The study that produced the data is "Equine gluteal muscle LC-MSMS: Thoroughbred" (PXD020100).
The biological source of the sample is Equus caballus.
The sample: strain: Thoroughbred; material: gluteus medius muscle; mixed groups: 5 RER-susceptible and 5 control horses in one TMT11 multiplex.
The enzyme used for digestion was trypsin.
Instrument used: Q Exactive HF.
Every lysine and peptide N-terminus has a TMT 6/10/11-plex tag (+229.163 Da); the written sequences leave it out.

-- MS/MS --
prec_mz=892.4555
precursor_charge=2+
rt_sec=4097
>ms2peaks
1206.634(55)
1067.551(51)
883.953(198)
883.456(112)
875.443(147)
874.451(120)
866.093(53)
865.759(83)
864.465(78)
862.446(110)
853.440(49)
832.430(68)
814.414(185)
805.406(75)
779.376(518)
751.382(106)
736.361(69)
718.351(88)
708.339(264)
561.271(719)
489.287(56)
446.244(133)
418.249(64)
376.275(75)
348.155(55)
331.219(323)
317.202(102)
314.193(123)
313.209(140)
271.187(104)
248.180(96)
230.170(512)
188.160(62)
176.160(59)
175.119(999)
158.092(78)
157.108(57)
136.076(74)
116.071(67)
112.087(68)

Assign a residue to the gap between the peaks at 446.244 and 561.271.
Difference 115.027, in line with aspartate (D) (residue mass 115.027).

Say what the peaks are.
112.09 -> imm R-NH3 | 136.08 -> imm Y | 157.11 -> y1-H2O | 158.09 -> y1-NH3 | 175.12 -> y1 | 230.17 -> tag ion | 313.21 -> y2-H2O | 314.19 -> y2-NH3 | 317.20 -> b1 | 331.22 -> y2 | 348.16 -> int(PSY) | 418.25 -> a2 | 446.24 -> b2 | 561.27 -> b3 | 708.34 -> b4 | 718.35 -> int(PSYVDR) | 751.38 -> a5 | 779.38 -> b5 | 805.41 -> b12++ | 874.45 -> b6-H2O | 875.44 -> y7-NH3 | 883.46 -> p-H2O++ | 883.95 -> p-NH3++ | 1206.63 -> y10-NH3

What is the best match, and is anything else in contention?
1. SEDFALPSYVDRR (prob. 0.99)

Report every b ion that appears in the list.
b1, b2, b3, b4, b5 and b12.